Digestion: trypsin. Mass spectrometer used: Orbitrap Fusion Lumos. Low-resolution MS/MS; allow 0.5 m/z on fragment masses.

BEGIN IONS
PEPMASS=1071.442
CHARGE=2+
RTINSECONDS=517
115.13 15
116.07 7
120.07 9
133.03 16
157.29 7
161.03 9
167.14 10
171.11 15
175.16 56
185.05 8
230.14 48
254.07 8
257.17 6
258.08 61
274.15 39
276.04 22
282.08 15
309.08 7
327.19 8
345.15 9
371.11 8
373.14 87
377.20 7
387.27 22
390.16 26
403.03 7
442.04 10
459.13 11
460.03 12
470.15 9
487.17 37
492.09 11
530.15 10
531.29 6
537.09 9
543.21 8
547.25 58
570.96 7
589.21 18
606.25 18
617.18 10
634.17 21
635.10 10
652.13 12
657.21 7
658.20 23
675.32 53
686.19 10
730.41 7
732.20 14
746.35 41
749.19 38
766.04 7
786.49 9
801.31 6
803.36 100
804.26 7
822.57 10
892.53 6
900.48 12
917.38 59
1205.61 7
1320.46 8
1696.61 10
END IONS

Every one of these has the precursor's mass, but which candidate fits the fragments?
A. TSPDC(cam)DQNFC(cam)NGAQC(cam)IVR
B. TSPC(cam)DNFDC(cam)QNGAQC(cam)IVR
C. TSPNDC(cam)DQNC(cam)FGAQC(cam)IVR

The answer is B. For the b and y ions, the match counts are 9 for A, 12 for B and 7 for C.

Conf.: very strong
Ions assigned:
- 175.16: y1 +R
- 274.15: y2 +V
- 387.27: y3 +I
- 547.25: y4 +C(cam)
- 675.32: y5 +Q
- 746.35: y6 +A
- 803.36: y7 +G
- 917.38: y8 +N
- 1205.61: y10 +C(cam)Q
- 1320.46: y11 +D
- 1696.61: y14 +DNF
- 257.17: y2-NH3
- 530.15: y4-NH3
- 900.48: y8-NH3
- 171.11: b2-H2O
- 543.21: b5-H2O
- 657.21: b6-H2O
- 658.20: b6-NH3
- 161.03: a2
- 258.08: a3
- 120.07: immonium F